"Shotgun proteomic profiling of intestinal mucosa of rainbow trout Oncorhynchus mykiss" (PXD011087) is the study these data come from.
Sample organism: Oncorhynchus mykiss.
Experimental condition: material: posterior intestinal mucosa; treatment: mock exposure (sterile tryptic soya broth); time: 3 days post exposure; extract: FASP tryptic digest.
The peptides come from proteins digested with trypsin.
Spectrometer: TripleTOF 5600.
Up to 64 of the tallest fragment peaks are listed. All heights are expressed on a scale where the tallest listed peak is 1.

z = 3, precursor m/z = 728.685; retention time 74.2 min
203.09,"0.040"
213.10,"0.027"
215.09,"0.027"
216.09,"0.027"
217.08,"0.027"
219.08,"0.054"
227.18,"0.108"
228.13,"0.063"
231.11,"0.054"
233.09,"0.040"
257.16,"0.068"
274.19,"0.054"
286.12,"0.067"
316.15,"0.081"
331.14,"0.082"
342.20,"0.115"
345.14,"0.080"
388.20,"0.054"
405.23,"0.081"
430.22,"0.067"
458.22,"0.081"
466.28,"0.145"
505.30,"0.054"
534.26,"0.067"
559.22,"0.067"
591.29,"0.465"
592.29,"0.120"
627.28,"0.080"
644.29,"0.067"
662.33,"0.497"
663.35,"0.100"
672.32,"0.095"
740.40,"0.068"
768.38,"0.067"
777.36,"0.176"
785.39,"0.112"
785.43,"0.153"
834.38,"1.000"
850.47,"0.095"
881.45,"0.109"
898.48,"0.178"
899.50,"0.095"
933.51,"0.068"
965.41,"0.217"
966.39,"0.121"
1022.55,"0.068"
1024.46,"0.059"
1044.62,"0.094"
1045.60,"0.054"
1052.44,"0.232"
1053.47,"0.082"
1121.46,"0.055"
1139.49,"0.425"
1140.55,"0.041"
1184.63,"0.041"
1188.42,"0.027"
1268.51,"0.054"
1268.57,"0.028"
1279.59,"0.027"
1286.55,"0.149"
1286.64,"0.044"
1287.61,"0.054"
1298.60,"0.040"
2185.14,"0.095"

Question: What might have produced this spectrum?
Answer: ILDVTENIFSSMGDAGEMVR [99%]

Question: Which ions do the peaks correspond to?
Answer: int SM at 219.08; int NI at 228.13; y2-17 at 257.16; y2 at 274.19; int DVT at 316.15; b3 at 342.20; y3-17 at 388.20; y3 at 405.23; y4 at 534.26; y5 at 591.29; y6 at 662.33; b7-17 at 768.38; y7 at 777.36; y8 at 834.38; b8-17 at 881.45; b8 at 898.48; y9 at 965.41; y10 at 1052.44; y11-18 at 1121.46; y11 at 1139.49; y12 at 1286.55

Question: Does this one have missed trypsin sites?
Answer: No missed sites.

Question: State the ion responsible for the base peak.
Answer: m/z 834.38 corresponds to y8, i.e. the last 8 residues (GDAGEMVR), charge 1+.

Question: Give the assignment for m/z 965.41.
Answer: The m/z 965.41 peak is y9, meaning the last 9 residues (MGDAGEMVR), charge 1+.

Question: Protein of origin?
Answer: Talin 1 (tln1, A0A8C7W056), residues 839 to 858.